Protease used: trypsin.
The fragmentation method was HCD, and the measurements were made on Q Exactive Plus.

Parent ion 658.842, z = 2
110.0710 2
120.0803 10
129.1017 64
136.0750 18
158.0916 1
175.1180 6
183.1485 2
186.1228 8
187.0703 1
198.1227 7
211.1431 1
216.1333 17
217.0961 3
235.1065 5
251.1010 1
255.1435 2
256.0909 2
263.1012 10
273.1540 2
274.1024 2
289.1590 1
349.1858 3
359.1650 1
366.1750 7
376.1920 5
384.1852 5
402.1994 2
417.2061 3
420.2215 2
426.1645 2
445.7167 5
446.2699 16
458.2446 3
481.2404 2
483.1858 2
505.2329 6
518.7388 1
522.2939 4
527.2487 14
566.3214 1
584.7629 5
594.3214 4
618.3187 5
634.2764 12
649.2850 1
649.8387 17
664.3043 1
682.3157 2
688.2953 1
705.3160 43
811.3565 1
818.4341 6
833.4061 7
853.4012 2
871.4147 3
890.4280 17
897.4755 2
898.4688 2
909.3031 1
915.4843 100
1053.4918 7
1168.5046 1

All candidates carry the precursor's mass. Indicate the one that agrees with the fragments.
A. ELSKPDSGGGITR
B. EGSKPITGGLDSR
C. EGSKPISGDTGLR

Option C, EGSKPISGDTGLR. The b and y ions that match come to 4 for A, 9 for B and 12 for C.

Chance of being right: 0.99
Peak annotations: 915.4843 is y(9), 649.8387 is prec-H2O^2, 446.2699 is y(4), 175.1180 is y(1), 818.4341 is y(8), 618.3187 is y(6), 384.1852 is b(4)-H2O, 594.3214 is y(12)^2, 522.2939 is y(10)^2, 871.4147 is b(9), 458.2446 is y(9)^2, 402.1994 is b(4), 898.4688 is y(9)-NH3, 897.4755 is y(9)-H2O, 853.4012 is b(9)-H2O, 274.1024 is b(3), 481.2404 is b(5)-H2O, 255.1435 is internal GSK-H2O, 256.0909 is b(3)-H2O, 273.1540 is internal GSK, 158.0916 is y(1)-NH3, 187.0703 is b(2)